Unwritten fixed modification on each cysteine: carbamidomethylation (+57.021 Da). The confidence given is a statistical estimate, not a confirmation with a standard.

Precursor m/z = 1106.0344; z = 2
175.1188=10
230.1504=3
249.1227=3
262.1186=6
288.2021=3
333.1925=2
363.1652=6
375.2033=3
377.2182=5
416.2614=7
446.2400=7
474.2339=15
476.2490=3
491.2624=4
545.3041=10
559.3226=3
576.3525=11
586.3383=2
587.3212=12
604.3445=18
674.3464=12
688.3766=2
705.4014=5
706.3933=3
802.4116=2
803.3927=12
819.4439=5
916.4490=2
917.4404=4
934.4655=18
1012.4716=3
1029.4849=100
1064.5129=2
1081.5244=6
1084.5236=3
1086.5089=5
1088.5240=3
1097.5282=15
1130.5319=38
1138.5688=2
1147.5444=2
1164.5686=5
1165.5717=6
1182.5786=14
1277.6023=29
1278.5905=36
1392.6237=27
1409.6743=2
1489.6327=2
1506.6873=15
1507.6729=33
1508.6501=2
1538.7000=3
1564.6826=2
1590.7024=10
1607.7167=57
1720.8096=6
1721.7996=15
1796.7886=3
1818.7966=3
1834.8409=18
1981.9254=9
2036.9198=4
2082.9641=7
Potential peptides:
  KTFNITNDFTPEEEEQIR (99%)
Mods: none; Monoisotopic mass: 2210.0491 Da; Error: +2.3 ppm; Backbone bonds with an ion: 16 of 17; Protein's organism: Sordaria macrospora
Fragment matches: 1029.48: y8 | 1607.72: y13 | 1130.53: y9 | 1277.60: y10 | 1392.62: y11 | 604.34: b5 | 1834.84: y15 | 934.47: b8 | 1506.69: y12 | 474.23: b4-NH3 | 1097.53: p-NH3++ | 1182.58: b10 | 674.35: y5 | 587.32: b5-NH3 | 803.39: y6 | 576.35: a5 | 1590.70: y13-NH3 | 175.12: y1 | 545.30: y4 | 1981.93: y16 | 2082.96: y17 | 416.26: y3 | 1081.52: b9 | 262.12: int FN | 1720.81: y14 | 363.17: int TFN | 1165.57: b10-H2O M+1 | 705.40: b6 | 819.44: b7 | 1164.57: b10-H2O | 377.22: b3 | 917.44: b8-NH3 | 2036.92: b17 | 491.26: b4 | 476.25: int TFNI | 375.20: int FNI | 288.20: y2 | 230.15: b2 | 1012.47: y8-NH3 | 249.12: int TF | 586.34: b5-H2O | 1489.63: y12-NH3 | 688.38: b6-NH3 | 1064.51: b9-NH3 | 916.45: b8-H2O | 802.41: b7-NH3

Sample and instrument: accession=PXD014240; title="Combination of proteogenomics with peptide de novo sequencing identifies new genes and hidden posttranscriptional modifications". Sample: Sordaria macrospora. Sample conditions: strain: R19027 (wild type); genotype: wild type; genome: PRJNA391581; material: mycelium; time: 7 days; medium: BMM liquid medium; method: trypsin digestion, pH 8. The proteins were cleaved with trypsin.